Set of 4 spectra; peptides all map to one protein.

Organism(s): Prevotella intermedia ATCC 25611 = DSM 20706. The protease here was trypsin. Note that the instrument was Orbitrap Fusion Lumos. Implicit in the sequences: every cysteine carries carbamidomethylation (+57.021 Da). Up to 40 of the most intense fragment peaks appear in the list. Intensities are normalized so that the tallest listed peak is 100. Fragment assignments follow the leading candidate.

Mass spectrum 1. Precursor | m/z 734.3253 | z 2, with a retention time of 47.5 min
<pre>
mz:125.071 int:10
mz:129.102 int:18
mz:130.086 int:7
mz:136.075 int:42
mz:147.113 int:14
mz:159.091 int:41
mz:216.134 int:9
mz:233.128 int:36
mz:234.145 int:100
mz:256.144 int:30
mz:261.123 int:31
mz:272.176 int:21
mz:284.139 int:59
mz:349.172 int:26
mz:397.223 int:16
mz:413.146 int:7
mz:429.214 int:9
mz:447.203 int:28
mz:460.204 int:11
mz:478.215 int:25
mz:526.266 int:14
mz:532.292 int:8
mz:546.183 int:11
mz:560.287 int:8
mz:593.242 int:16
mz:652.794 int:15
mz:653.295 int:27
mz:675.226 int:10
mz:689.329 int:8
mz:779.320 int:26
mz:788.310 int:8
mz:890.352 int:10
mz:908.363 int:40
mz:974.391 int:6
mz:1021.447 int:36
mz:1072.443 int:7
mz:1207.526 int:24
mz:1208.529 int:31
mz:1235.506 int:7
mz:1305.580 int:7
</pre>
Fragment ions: 129.10: y1-H2O, 130.09: y1-NH3, 136.08: Imm-Y, 147.11: y1, 159.09: Imm-W, 216.13: y2-H2O, 233.13: a2, 234.15: y2, 256.14: internal PW-CO, 261.12: b2, 284.14: internal PW, 349.17: y3, 397.22: internal PWI, 429.21: internal WIE, 447.20: b3, 460.20: y4-H2O, 478.22: y4, 526.27: internal PWIE, 532.29: a4, 546.18: internal WDEN(+0.98), 560.29: b4, 593.24: y5, 652.79: y10++, 689.33: b5, 779.32: y6, 890.35: y7-H2O, 908.36: y7, 1021.45: y8, 1207.53: y9, 1208.53: y9 isotope
Candidates:
1. YPWIEWDEN(+0.98)SK: 0.99

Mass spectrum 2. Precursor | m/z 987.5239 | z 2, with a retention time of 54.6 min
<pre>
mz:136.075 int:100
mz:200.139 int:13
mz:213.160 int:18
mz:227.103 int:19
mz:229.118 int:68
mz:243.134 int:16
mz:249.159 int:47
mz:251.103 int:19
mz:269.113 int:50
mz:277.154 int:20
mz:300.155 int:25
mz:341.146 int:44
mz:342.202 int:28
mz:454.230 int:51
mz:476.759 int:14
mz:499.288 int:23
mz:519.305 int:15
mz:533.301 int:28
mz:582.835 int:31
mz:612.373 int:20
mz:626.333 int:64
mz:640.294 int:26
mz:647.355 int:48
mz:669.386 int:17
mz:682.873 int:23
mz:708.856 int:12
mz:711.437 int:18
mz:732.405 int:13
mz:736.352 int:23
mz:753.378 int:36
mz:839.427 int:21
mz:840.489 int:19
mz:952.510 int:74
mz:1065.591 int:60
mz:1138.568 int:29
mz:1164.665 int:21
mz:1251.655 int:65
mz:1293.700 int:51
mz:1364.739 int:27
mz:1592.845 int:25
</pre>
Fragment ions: 136.08: Imm-Y, 251.10: y2-H2O, 269.11: y2, 300.16: b3, 341.15: internal PEN, 342.20: internal IVE, 454.23: internal IPEN, 499.29: internal IKEQ, 626.33: b11++, 640.29: b6, 682.87: b12++, 732.41: b13++, 736.35: b7-NH3, 753.38: b7, 1138.57: b10, 1251.66: b11, 1364.74: b12, 1592.85: b14
Candidates:
1. ADIPENIKEQLIVELYS: 0.99

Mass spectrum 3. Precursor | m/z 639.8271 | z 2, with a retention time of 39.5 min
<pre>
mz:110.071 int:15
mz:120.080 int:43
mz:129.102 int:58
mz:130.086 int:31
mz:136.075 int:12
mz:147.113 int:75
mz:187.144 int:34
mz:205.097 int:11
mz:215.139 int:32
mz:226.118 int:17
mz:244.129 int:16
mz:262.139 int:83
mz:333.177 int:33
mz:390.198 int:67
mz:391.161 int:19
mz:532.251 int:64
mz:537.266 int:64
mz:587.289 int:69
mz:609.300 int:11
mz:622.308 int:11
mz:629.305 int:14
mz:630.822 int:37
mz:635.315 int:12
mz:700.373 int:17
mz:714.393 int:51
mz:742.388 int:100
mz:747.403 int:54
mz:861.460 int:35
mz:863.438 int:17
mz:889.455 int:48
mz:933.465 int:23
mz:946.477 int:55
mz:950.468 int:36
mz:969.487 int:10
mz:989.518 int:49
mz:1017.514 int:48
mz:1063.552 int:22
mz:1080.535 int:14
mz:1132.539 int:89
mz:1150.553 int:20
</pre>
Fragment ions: 120.08: Imm-F, 129.10: y1-H2O, 130.09: y1-NH3, 147.11: y1, 205.10: internal FG, 244.13: y2-H2O, 262.14: y2, 333.18: y3, 390.20: y4, 391.16: internal FGAD, 532.25: b4, 537.27: y5, 629.31: b5, 630.82: parent-H2O++, 714.39: a6, 742.39: b6, 747.40: y7, 861.46: a7, 889.46: b7, 933.47: y9, 946.48: b8, 989.52: a9, 1017.51: b9, 1080.54: y10, 1132.54: b10
Candidates:
1. (+42.01)-RFGEPIFGADK: 0.90

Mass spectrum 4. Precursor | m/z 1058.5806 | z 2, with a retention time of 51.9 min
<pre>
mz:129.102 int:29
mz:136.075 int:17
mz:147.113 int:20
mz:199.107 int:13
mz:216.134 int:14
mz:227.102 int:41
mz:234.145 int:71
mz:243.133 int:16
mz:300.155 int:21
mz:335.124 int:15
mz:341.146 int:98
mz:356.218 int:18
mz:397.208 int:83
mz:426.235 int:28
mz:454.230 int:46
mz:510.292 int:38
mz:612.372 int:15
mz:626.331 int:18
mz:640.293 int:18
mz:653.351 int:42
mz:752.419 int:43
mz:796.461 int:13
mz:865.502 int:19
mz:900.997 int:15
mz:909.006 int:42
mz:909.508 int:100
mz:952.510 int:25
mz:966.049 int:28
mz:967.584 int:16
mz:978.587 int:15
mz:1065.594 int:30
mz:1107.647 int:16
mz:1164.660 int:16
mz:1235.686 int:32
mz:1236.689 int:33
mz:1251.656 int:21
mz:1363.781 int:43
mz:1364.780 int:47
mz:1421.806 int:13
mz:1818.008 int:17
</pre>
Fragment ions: 129.10: y1-H2O, 136.08: Imm-Y, 147.11: y1, 199.11: internal PE-CO, 216.13: y2-H2O, 227.10: internal PE, 234.15: y2, 243.13: internal VE(+14.02), 300.16: b3, 341.15: internal PEN, 356.22: internal IVE(+14.02), 397.21: b4, 454.23: internal IPEN, 510.29: y4, 626.33: b11++, 640.29: b6, 653.35: y5, 752.42: y6, 865.50: y7, 909.01: y15++, 978.59: y8, 1235.69: y10, 1236.69: y10 isotope, 1251.66: b11, 1363.78: y11, 1364.78: y11 isotope
Candidates:
1. ADIPENIKEQLIVE(+14.02)LYSK: 0.90

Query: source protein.
Small ribosomal subunit protein uS4 (rpsD, A0A0H5BM77).

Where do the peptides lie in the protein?
RFGEPIFGADK (14-24), YPWIEWDENSK (163-173), ADIPENIKEQLIVELYS (184-200), ADIPENIKEQLIVELYSK (184-201).

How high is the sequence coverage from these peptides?
20% coverage, from 40 of 202 residues.